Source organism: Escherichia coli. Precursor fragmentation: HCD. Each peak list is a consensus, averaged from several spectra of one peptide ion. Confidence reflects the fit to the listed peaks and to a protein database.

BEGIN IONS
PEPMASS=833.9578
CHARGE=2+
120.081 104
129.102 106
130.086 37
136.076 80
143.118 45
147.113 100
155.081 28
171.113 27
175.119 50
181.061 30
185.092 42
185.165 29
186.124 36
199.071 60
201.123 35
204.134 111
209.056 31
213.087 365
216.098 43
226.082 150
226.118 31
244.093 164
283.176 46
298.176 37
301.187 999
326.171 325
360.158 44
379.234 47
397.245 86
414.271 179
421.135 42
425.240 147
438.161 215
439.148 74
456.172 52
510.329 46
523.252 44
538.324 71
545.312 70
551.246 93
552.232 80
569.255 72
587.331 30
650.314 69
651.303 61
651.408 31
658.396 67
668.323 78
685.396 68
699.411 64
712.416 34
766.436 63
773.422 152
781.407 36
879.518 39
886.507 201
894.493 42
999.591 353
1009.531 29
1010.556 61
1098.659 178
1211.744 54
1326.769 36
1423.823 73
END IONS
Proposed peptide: ENPDLVLLDIMLPGK (prob. 99%)
Modifications: none | Bonds covered: 13 of 14 | Source protein: Transcriptional regulatory protein RstA (rstA, P52108) | Species: Escherichia coli
Annotation: {"147.113": "y_1+", "204.134": "y_2+", "301.187": "y_3+", "414.271": "y_4+", "545.312": "y_5+", "658.396": "y_6+", "773.422": "y_7+", "886.507": "y_8+", "999.591": "y_9+", "1098.659": "y_10+", "1211.744": "y_11+", "1326.769": "y_12+", "1423.823": "y_13+", "712.416": "y_13++", "244.093": "b_2+", "456.172": "b_4+", "569.255": "b_5+", "668.323": "b_6+", "781.407": "b_7+", "894.493": "b_8+", "129.102": "y_1-H2O+", "130.086": "y_1-NH3+", "186.124": "y_2-H2O+", "283.176": "y_3-H2O+", "397.245": "y_4-NH3+", "226.082": "b_2-H2O+", "438.161": "b_4-H2O+", "439.148": "b_4-NH3+", "551.246": "b_5-H2O+", "552.232": "b_5-NH3+", "650.314": "b_6-H2O+", "651.303": "b_6-NH3+", "216.098": "a_2+", "155.081": "internal PG", "185.092": "internal PD-CO", "213.087": "internal PD", "326.171": "internal PDL", "360.158": "internal DIM", "425.240": "internal PDLV", "538.324": "internal PDLVL", "651.408": "internal PDLVLL"}